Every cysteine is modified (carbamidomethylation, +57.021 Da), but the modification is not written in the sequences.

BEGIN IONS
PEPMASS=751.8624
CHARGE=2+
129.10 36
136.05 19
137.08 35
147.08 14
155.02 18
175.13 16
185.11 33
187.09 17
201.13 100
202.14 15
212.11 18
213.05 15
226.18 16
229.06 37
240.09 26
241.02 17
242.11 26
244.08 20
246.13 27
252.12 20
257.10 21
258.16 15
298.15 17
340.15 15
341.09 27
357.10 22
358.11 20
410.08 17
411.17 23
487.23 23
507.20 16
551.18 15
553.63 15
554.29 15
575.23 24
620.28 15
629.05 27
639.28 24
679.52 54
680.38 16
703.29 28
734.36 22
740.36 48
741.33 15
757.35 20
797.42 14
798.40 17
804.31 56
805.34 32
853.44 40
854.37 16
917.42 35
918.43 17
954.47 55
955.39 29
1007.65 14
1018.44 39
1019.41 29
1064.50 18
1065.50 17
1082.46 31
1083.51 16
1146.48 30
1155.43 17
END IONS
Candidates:
1) DIQQTLTQNM(ox)ER(+10), probability 99%
Formula: C53[13C]6H101N15[15N]4O24S | Theoretical neutral mass: 1501.7070 Da | Precursor mass error: +2.1 ppm | Matched intensity: 31% | Residues whose order the peaks leave open: D1-I2, N9-E11
Fragment matches: 185.11 -> y(1), 201.13 -> a(2), 229.06 -> b(2), 340.15 -> b(3)-NH3, 357.10 -> b(3), 575.23 -> y(4), 703.29 -> y(5), 804.31 -> y(6), 805.34 -> y(6) 13C, 917.42 -> y(7), 918.43 -> y(7) 13C, 1018.44 -> y(8), 1019.41 -> y(8) 13C, 1146.48 -> y(9)

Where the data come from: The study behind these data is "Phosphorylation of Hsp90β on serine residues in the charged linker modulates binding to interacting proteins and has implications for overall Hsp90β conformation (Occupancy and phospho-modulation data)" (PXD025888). The material is from Homo sapiens. Spectrometer: Orbitrap Fusion. Fragments were measured at unit resolution, so match them within 0.5 m/z.